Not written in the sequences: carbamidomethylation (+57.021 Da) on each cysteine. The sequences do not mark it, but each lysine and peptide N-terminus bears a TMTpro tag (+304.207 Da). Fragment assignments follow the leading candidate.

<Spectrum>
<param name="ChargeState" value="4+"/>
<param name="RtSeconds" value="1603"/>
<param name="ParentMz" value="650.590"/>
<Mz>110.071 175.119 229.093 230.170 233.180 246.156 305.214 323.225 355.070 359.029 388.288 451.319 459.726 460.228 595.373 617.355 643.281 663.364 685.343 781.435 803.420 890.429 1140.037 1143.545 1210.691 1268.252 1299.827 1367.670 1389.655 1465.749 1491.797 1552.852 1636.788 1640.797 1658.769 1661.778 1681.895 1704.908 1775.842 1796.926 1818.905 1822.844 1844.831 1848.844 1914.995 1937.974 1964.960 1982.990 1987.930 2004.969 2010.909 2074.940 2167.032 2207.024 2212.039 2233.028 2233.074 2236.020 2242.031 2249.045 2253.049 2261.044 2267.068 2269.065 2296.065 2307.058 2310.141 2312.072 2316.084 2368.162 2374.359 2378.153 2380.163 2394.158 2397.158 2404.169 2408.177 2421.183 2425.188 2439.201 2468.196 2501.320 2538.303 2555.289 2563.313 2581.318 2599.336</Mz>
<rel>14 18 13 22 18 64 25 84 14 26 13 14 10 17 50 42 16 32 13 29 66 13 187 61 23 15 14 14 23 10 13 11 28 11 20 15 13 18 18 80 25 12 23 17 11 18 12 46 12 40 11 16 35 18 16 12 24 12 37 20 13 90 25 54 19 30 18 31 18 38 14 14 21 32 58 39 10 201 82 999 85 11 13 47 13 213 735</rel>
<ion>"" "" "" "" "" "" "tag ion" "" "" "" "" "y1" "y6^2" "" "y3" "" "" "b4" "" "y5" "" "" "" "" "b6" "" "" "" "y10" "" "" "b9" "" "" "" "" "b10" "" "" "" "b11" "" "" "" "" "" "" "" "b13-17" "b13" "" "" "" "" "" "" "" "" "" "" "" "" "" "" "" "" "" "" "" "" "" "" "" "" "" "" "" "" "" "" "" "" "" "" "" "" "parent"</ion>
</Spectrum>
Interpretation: TAADKDRGEEDADGSK with a sodium ion in place of a proton (+21.982 Da) (unlocalised)
Certainty: 40%
Alternative assignments: none in contention
Neutral mass: 2598.331 Da

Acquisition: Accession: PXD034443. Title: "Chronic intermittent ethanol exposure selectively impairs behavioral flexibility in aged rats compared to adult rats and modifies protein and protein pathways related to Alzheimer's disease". The biological material was derived from Rattus norvegicus. Conditions of this sample: material: hippocampus; time: aged (70 weeks old at start); tmt mix: ethanol gavage and water gavage rats; fraction: 18. Protein cleavage by trypsin. The spectra were recorded on Q Exactive HF.